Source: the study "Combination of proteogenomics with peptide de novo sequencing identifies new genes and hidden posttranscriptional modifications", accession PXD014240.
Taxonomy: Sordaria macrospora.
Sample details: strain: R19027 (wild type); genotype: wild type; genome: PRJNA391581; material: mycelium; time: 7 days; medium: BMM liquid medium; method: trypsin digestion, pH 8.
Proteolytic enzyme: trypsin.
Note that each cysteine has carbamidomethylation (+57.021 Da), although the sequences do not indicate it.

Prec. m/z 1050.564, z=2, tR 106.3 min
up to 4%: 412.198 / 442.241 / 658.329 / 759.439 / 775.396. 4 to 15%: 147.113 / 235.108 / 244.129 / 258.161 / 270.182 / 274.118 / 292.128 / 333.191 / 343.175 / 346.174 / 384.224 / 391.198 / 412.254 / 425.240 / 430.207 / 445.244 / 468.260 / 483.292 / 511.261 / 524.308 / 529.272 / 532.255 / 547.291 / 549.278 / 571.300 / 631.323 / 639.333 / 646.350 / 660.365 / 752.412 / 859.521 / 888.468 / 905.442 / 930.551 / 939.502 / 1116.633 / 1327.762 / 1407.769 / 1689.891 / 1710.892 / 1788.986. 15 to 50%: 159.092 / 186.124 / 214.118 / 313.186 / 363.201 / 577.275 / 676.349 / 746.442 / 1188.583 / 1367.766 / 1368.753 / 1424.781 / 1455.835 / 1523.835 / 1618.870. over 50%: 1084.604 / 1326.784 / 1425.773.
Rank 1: FSGVWVGPSVPVEVVDLWK, 0.99
PTMs: none | Molecular formula: C102H150N22O26 | Bond coverage: 12 of 18 | Protein: Uncharacterized protein (SMACR_09550, A0A8S8ZS03) | Protein's organism: Sordaria macrospora | Measured neutral mass: 2099.113 Da | Cleavage: one end was not made by the enzyme | Residues the ladder does not order: F1-S2, P8-V10, P11-V12, V15-L17
Interpreted peaks:
mz,ion
147.113,y1
159.092,imm(W)
235.108,b2
244.129,internal SGV
274.118,b3-H2O
292.128,b3
333.191,y2
343.175,internal GVW
363.201,a4
391.198,b4
425.240,internal VPVE
430.207,internal SGVW
442.241,internal GVWV
524.308,internal PVEVV
549.278,a5
577.275,b5
639.333,internal PVEVVD
658.329,b6-H2O
660.365,y5
676.349,b6
759.439,y6
888.468,y7
1084.604,y9
1367.766,y12
1407.769,y13-NH3
1424.781,y13
1523.835,y14